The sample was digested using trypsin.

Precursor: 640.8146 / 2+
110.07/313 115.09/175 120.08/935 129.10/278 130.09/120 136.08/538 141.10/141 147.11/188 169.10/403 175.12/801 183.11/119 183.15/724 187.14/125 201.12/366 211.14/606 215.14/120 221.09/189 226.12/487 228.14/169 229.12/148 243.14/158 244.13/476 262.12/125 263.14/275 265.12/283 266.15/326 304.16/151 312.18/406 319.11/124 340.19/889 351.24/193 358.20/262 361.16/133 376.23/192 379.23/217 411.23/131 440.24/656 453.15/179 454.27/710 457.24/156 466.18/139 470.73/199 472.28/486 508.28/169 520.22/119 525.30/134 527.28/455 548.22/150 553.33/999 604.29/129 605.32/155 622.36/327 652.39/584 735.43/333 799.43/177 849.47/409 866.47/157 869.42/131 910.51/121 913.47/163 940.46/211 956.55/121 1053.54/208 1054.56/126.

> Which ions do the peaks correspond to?
175.12 (y1), 312.18 (y2), 440.24 (y3), 553.33 (y4), 652.39 (y5), 799.43 (y6), 913.47 (y7), 457.24 (y7^2), 221.09 (b2), 735.43 (y6-CH4SO), 849.47 (y7-CH4SO), 361.16 (int NM(+15.99)V), 466.18 (int GFNM(+15.99)), 110.07 (H immonium), 120.08 (F immonium), 136.08 (Y immonium)

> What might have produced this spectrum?
YGFNM(+15.99)VIQHR (confidence 0.99)